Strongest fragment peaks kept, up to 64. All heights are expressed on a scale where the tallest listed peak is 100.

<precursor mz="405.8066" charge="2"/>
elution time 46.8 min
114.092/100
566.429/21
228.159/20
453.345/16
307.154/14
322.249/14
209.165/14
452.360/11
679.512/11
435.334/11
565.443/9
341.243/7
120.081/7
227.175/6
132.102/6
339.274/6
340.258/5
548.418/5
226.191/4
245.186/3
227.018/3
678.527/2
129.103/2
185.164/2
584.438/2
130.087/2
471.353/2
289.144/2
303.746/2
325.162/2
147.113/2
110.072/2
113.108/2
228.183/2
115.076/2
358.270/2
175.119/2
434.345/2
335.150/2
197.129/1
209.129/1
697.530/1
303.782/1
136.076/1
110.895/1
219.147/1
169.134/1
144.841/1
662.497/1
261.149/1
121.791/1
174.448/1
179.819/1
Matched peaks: [(132.102, "y1"), (245.186, "y2"), (358.270, "y3"), (471.353, "y4"), (584.438, "y5"), (697.530, "y6"), (227.175, "b2"), (340.258, "b3"), (453.345, "b4"), (566.429, "b5"), (679.512, "b6"), (114.092, "y1-18"), (209.165, "b2-18"), (322.249, "b3-18"), (435.334, "b4-18"), (548.418, "b5-18")]
Potential peptides: {"LLLILLL": "35%"}

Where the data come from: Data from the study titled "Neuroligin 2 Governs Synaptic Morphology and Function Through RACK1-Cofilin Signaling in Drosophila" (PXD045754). The sample under study is from Drosophila melanogaster. Sample conditions: extract: affinity pull-down. Cleaved with trypsin. For these measurements the instrument was Q Exactive and fragmentation was done by HCD.